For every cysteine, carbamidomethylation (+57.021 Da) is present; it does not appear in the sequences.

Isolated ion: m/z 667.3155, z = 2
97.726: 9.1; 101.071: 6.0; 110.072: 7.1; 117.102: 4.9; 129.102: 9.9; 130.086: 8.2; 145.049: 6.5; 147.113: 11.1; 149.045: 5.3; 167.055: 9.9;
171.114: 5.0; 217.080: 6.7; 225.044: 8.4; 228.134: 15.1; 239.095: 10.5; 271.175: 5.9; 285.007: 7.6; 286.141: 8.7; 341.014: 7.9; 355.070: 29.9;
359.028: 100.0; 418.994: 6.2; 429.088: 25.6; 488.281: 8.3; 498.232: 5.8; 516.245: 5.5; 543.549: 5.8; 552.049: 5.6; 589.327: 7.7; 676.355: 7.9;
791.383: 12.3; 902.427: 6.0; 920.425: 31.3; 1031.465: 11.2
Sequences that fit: {"ADVQEDSTGGVQK": "99%"}
PTMs: none
Molecular formula: C53H88N16O24
Theoretical neutral mass: 1332.6157 Da
Precursor error: +0.5 ppm
Matched intensity: 30%
Precursor neutral mass: 1332.616 Da
Matched peaks: 101.071 is immonium Q, 129.102 is y1-H2O, 130.086 is y1-NH3, 147.113 is y1, 286.141 is b3, 488.281 is y5, 589.327 is y6, 676.355 is y7, 791.383 is y8, 902.427 is y9-H2O, 920.425 is y9, 1031.465 is y10-NH3

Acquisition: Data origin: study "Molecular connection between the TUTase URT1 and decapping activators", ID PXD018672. The sample was obtained from Arabidopsis thaliana. Digestion: trypsin.